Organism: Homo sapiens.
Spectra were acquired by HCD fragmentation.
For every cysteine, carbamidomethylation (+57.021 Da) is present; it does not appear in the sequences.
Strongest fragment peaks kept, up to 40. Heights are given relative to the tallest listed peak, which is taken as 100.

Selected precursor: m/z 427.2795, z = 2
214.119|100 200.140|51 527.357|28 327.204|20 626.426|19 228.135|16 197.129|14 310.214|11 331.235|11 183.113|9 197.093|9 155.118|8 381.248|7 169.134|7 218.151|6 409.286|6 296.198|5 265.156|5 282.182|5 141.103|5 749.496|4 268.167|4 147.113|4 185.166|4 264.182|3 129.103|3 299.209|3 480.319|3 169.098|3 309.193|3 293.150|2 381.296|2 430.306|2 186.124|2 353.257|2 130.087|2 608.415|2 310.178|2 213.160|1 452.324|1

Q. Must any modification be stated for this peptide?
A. None.

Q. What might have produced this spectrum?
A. NIVPVIAK (99%)

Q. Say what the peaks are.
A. 147.113 [y1], 218.151 [y2], 331.235 [y3], 430.306 [y4], 527.357 [y5], 264.182 [y5(2+)], 626.426 [y6], 228.135 [b2], 327.204 [b3], 129.103 [y1-H2O], 130.087 [y1-NH3], 309.193 [b3-H2O], 310.178 [b3-NH3], 200.140 [a2], 299.209 [a3], 169.134 [int. VP-CO], 185.166 [int. IV-CO], 197.129 [int. VP], 213.160 [int. IV], 296.198 [int. VPV], 310.214 [int. IVP], 409.286 [int. IVPV]